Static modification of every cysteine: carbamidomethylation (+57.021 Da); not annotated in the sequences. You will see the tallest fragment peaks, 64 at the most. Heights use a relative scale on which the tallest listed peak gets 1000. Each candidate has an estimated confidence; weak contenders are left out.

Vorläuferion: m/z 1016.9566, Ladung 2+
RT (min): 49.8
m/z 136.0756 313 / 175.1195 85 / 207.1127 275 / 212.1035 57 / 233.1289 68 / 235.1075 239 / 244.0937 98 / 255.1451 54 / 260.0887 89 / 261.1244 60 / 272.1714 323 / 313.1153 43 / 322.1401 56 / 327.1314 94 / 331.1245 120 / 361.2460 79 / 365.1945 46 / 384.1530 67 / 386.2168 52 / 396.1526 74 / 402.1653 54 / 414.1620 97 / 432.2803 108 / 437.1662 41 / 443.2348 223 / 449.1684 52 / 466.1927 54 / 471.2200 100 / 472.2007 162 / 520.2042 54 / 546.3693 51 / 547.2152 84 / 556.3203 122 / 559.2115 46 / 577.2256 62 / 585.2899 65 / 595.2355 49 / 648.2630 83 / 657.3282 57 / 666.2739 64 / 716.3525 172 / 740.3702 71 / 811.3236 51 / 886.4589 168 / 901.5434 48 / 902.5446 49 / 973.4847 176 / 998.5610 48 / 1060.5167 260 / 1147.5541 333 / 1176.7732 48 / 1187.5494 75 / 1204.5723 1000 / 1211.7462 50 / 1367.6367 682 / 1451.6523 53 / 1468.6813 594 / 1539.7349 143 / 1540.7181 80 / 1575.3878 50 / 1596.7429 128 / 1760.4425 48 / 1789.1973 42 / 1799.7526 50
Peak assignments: 1204.5723 = y12, 1367.6367 = y13, 1468.6813 = y14, 1147.5541 = y11, 272.1714 = y2, 136.0756 = immonium Y, 207.1127 = a2, 1060.5167 = y10, 235.1075 = b2, 443.2348 = y4, 973.4847 = y9, 716.3525 = y6, 886.4589 = y8, 1539.7349 = y15, 1596.7429 = y16, 556.3203 = y5, 331.1245 = internal ASDG, 244.0937 = internal DGA, 260.0887 = internal SDG, 175.1195 = y1, 547.2152 = b6-18, 648.2630 = b7-18, 1187.5494 = y12-17, 666.2739 = b7, 212.1035 = internal NP, 322.1401 = b3, 255.1451 = y2-17, 1451.6523 = y14-17, 386.2168 = y3, 811.3236 = b8-18, 437.1662 = b4
Best match: YASDGATYGSSSGLCLGNPR (99%)
Formula: C84H129N25O32S
Precursor mass error: +1.5 ppm
Intensity explained: 75%
From protein: Sex comb on midleg-like protein 1 (SCML1, Q9UN30)
Location: 196-215
Stretches of unproven order: Y1-A2, G13-L14

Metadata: The sample analysed here came from Homo sapiens. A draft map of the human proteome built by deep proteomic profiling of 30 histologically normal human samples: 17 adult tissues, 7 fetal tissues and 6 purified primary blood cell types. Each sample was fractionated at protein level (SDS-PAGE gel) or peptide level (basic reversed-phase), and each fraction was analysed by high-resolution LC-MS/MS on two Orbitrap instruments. Experimental condition: clinical group: histologically normal; time: adult; material: testis; extract: basic reversed-phase peptide fractionation; method: basic reversed-phase fractionation, LTQ Orbitrap Elite; fraction: 07. Fragmentation type: HCD.